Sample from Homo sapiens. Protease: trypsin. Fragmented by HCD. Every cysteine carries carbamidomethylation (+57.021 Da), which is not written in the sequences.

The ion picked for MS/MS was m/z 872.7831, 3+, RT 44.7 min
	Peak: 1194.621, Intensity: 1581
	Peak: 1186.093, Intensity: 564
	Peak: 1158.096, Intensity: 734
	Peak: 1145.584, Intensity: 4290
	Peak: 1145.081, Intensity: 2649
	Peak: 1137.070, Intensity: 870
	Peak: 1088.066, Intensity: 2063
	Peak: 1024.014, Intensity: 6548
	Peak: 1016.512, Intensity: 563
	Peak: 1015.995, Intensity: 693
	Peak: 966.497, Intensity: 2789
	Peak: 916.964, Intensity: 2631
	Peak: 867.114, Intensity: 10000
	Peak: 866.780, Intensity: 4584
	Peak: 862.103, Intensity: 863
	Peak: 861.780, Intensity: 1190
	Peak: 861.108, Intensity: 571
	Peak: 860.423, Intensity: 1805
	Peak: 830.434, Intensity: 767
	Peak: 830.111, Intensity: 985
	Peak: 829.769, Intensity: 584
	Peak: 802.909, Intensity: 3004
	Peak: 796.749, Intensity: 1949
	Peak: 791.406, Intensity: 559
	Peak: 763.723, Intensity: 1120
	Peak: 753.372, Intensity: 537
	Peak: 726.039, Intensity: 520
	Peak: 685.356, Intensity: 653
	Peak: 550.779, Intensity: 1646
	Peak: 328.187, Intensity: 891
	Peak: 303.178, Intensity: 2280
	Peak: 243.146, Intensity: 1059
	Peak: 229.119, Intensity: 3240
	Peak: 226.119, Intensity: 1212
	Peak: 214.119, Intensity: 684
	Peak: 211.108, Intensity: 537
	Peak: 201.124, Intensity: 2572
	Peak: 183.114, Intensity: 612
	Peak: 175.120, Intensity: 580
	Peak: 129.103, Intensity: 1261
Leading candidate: EVVNKDVLDVYIEHRLMMEQR
Match confidence: near certain
Modified residues: none
Backbone bonds with an ion: 13 of 20
Protein match: DNA replication licensing factor MCM7 (MCM7, P33993)
Protein positions: 92-112
Neutral mass: 2615.327 Da
Order taken from the database: Y11-E13, H14-E19
Marked peaks: 175.120 y1, 201.124 a2, 211.108 b2-H2O, 214.119 internal VN, 229.119 b2, 243.146 internal NK, 303.178 y2, 328.187 b3, 550.779 y8++, 685.356 b6, 753.372 y11++, 763.723 y18+++, 796.749 y19+++, 802.909 y12++, 829.769 y20+++, 860.423 y13++, 866.780 p-H2O+++, 867.114 p-NH3+++, 916.964 y14++, 966.497 y15++, 1024.014 y16++, 1088.066 y17++, 1145.081 y18++, 1145.584 y18++ isotope, 1186.093 y19-NH3++, 1194.621 y19++